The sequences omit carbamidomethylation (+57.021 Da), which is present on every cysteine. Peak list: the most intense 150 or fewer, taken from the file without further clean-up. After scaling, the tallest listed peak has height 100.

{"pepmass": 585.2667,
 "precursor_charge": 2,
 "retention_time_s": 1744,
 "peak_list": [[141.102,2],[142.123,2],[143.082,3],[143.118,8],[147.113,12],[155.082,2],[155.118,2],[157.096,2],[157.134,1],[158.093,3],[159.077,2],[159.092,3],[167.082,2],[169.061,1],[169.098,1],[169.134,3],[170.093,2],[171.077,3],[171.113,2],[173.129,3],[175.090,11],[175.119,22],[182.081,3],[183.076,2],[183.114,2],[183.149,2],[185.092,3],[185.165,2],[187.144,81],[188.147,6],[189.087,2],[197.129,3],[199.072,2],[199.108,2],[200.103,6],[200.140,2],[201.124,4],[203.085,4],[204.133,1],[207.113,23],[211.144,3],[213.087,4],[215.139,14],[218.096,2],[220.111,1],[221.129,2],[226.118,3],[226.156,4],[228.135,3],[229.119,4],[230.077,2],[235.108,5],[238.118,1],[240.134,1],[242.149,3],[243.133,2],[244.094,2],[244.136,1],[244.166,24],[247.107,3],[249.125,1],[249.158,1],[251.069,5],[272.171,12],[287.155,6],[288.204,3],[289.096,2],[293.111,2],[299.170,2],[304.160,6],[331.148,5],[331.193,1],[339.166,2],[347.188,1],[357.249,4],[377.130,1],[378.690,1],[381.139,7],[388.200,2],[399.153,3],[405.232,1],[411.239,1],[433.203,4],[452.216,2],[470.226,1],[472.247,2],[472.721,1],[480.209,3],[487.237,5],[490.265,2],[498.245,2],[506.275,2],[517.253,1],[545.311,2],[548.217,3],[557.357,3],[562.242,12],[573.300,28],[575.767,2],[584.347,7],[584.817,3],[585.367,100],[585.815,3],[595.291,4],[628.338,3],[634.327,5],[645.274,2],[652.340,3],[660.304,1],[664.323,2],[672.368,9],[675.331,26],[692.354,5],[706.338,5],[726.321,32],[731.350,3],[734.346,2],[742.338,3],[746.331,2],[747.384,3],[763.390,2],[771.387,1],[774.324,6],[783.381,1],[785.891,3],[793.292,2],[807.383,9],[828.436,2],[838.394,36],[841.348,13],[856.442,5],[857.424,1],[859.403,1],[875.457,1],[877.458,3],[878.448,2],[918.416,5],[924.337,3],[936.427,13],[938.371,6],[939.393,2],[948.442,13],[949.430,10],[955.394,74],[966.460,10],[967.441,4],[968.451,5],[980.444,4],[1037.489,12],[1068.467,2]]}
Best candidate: TLNDMRQEY (prob. 95%)
PTMs: none
Elemental formula: C48H76N14O18S
Mass error: +0.5 ppm
Cleavages seen: 8 of 8
Protein match: Keratin, type I cytoskeletal 9 (KRT9, P35527)
Precursor neutral mass: 1168.519 Da
Order taken from the database: none
Peak assignments:
ion	m/z
y1	182.081
y4	595.291
y5	726.321
y6	841.348
y7	955.394
y8	1068.467
b2	215.139
b6	731.350
b7	859.403
y2-H2O	293.111
y7-NH3	938.371
b2-H2O	197.129
a2	187.144
a2 M+1	188.147
Likely also present: MAQYLEEER (2+, m/z 584.77): y1 175.119, b2 203.085, y2 304.160, y3 433.203, y5 675.331, y6 838.394, y8 1037.489

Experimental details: The material is from Homo sapiens. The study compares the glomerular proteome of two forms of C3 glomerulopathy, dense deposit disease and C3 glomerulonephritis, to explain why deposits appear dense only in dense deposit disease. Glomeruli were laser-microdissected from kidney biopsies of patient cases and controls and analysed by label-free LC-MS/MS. Digestion was done with trypsin.